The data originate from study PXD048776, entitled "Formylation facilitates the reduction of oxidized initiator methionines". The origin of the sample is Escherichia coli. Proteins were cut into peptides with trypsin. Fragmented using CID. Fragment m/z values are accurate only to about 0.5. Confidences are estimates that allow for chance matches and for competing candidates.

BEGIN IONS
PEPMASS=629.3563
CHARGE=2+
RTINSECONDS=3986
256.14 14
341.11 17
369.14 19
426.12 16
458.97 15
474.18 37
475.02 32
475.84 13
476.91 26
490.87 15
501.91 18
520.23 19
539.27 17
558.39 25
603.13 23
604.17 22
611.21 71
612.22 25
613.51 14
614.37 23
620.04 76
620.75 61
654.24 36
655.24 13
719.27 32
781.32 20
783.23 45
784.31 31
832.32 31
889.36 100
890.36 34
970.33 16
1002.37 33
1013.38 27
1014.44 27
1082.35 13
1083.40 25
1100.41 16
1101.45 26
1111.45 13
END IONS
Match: AAIIGLDDASIAK (near certain)
Mods: none; Theoretical neutral mass: 1256.6976 Da; Precursor error: +0.3 ppm; Share of listed intensity explained: 44%; Backbone bonds with an ion: 7 of 12; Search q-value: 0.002
Fragment matches:
m/z 256.14: b3
m/z 341.11: a4
m/z 369.14: b4
m/z 426.12: b5
m/z 501.91: y10^2
m/z 539.27: b6
m/z 558.39: y11^2
m/z 620.04: p-H2O^2
m/z 654.24: b7
m/z 655.24: b7 13C
m/z 719.27: y7
m/z 832.32: y8
m/z 889.36: y9
m/z 890.36: y9 13C
m/z 1002.37: y10
m/z 1111.45: b12